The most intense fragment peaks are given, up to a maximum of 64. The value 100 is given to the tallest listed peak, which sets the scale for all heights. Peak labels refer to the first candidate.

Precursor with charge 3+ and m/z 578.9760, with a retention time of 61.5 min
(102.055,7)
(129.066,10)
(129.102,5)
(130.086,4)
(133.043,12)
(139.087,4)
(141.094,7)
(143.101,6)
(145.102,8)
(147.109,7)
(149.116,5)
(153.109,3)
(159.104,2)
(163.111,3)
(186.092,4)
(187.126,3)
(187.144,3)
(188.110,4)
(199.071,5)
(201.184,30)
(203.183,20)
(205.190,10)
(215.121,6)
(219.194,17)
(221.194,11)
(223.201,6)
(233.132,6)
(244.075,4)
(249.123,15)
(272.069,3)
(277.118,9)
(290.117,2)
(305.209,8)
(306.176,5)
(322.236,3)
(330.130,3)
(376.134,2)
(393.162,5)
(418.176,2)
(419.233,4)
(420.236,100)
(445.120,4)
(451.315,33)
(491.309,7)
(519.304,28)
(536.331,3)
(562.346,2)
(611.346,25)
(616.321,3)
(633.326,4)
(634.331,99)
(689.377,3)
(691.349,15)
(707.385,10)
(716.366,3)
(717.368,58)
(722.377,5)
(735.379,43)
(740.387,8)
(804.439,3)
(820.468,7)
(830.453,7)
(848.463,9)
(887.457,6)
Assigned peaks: imm(E) at 102.055; imm(C(cam)) at 133.043; internal FE-CO at 249.123; internal FE at 277.118; tag ion at 305.209; y2++ at 306.176; b1+ at 420.236; y1+ at 451.315; a2+ at 491.309; b2+ at 519.304; y2+ at 611.346; b3-H2O+ at 616.321; b3+ at 634.331; a4+ at 707.385; b4-H2O+ at 717.368; y3-H2O+ at 722.377; b4+ at 735.379; y3+ at 740.387; a5+ at 820.468; b5-H2O+ at 830.453; b5+ at 848.463; y4+ at 887.457
Peptide candidates:
1) [iTRAQ8plex]-DVDTIFEC[Carbamidomethyl]K[iTRAQ8plex] | 0.99
Molecular formula: C62[13C]14H123N17[15N]2O24S | Intensity explained: 66% | Cleavages seen: 8 of 8 | From protein: Zinc finger protein 800 (Zfp800, A0A0G2JY61) | Protein positions: 64-72 | Precursor neutral mass: 1733.906 Da | Order not fixed by the main ion series: none

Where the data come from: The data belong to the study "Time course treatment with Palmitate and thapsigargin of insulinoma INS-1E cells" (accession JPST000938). The sample was obtained from Rattus rattus. Conditions of this sample: material: INS-1E insulinoma cells; strain: INS-1E. Protein cleavage by trypsin. Instrument = LTQ Orbitrap Velos; fragmentation = HCD.